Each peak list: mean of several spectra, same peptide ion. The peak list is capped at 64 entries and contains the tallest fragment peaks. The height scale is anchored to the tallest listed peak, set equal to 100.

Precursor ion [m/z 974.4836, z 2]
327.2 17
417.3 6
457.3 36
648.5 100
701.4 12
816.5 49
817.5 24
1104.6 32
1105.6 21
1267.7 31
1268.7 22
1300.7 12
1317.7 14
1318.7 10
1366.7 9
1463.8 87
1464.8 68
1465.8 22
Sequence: AEGNLPVYGFHDPASFVK (90%)
Theoretical neutral mass: 1946.9527 Da | Bond coverage: 5 of 17
Peaks accounted for:
327.2 17 unknown
417.3 6 unknown
457.3 36 a5
648.5 100 y6
701.4 12 unknown
816.5 49 a8
817.5 24 unknown
1104.6 32 y10
1105.6 21 y10 M+1
1267.7 31 y11
1268.7 22 y11 M+1
1300.7 12 b12
1317.7 14 unknown
1318.7 10 unknown
1366.7 9 y12
1463.8 87 y13
1464.8 68 y13 M+1
1465.8 22 unknown

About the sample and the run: In terms of species, the sample is from Zea mays. Fragmentation used: HCD. The fragment scans are low resolution (about ±0.5 m/z).